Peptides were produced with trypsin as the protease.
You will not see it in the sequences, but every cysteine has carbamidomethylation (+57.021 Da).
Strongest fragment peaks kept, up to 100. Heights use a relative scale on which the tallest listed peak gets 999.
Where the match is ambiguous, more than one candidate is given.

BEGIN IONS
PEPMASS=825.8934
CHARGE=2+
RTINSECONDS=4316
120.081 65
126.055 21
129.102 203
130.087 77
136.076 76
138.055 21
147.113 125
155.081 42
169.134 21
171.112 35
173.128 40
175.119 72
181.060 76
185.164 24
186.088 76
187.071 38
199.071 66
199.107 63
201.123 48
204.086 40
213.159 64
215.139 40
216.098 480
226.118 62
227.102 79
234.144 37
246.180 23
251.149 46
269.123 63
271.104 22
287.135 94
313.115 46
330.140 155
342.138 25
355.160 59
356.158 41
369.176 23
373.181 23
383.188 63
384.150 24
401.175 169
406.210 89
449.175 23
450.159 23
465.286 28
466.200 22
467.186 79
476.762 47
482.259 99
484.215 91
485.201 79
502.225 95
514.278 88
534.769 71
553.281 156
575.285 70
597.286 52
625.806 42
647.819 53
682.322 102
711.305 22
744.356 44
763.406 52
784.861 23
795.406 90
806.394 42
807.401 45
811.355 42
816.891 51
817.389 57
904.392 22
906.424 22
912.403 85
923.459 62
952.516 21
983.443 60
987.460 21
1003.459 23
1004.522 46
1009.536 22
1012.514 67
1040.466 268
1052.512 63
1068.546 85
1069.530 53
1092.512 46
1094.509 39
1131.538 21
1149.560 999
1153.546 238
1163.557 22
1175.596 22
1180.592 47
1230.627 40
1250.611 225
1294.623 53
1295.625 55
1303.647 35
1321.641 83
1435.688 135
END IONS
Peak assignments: y1 +K 147.113 | y2 +V 246.180 | y3 +C 406.210 | y4 +F 553.281 | y5 +E 682.322 | y6 +L 795.406 | y7 +Q 923.459 | y8 +E 1052.512 | y9 +P 1149.560 | y9 2+ 575.285 | y10 +T 1250.611 | y10 2+ 625.806 | y11 +A 1321.641 | y12 +N 1435.688 | b2 +SQ 216.098 | b3 +N 330.140 | b4 +A 401.175 | b5 +T 502.225 | y1-H2O 129.102 | y1-NH3 130.087 | y7-NH3 906.424 | y9-H2O 1131.538 | y11-H2O 1303.647 | b2-NH3 199.071 | b3-NH3 313.115 | b4-NH3 384.150 | b5-H2O 484.215 | b5-NH3 485.201 | b7-NH3 711.305 | a4 373.181 | p-H2O 2+ 816.891 | p-NH3 2+ 817.389 | int(TP-CO) 171.112 | int(NA) 186.088 | int(TP) 199.107 | int(PE) 227.102 | int(NAT-H2O) 269.123 | int(NAT) 287.135 | int(PEQ) 355.160 | int(PEQLE) 597.286 | int(PEQLEF) 744.356 | imm F 120.081
Candidates:
#1 SQNATPEQLEFCVK	firm
Mods: only the fixed ones
Error: +0.2 ppm
Bond coverage: 12 of 13
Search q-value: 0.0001
Observed mass: 1649.772 Da